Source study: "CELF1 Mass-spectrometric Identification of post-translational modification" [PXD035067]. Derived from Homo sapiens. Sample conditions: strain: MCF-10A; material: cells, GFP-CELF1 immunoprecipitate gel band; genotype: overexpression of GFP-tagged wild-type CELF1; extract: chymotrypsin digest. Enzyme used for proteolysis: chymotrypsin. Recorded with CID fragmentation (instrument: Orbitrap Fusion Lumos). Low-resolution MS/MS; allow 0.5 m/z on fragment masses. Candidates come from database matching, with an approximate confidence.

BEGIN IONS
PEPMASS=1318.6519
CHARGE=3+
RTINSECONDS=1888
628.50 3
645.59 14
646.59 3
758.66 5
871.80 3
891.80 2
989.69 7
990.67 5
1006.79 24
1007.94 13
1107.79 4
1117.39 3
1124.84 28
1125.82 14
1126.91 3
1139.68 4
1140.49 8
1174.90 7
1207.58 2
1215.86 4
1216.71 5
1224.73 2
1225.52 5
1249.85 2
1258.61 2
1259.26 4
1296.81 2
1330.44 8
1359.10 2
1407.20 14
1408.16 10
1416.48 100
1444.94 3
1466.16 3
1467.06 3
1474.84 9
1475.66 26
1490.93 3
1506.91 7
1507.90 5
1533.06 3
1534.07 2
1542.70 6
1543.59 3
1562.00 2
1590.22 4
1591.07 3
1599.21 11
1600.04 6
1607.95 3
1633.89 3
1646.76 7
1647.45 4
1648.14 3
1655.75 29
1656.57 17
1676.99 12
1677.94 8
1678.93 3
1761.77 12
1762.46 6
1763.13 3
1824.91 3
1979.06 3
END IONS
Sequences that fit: {"KIRHNIEDGSVQLADHYQQNTPIGDGPVLLPDNHY": 0.90}
Calculated monoisotopic mass: 3952.9456 Da
Precursor error: -3.0 ppm
Bond coverage: 15 of 34
Protein match: Green fluorescent protein (GFP, P42212)
Stretches of unproven order: K1-E7, G9-V11, Q12-L13, H16-Q19, P22-I23, G24-D25, G26-V28, P31-D32, N33-Y35
Identified fragments: 628.50 = y5-NH3 | 645.59 = y5 | 646.59 = y5 iso1 | 758.66 = y6 | 871.80 = y7 | 891.80 = b7 | 1006.79 = b8 | 1007.94 = b8 iso1 | 1107.79 = y10-NH3 | 1117.39 = b19(2+) | 1124.84 = y10 | 1125.82 = y10 iso1 | 1139.68 = y20(2+) | 1215.86 = b21-H2O(2+) | 1249.85 = b11 | 1296.81 = y12 | 1474.84 = y27(2+) | 1490.93 = b13 | 1506.91 = y14 | 1507.90 = y14 iso1 | 1542.70 = b28(2+) | 1562.00 = b14 | 1599.21 = b29(2+) | 1607.95 = y15 | 1655.75 = b30(2+) | 1676.99 = b15 | 1677.94 = b15 iso1 | 1761.77 = b32(2+)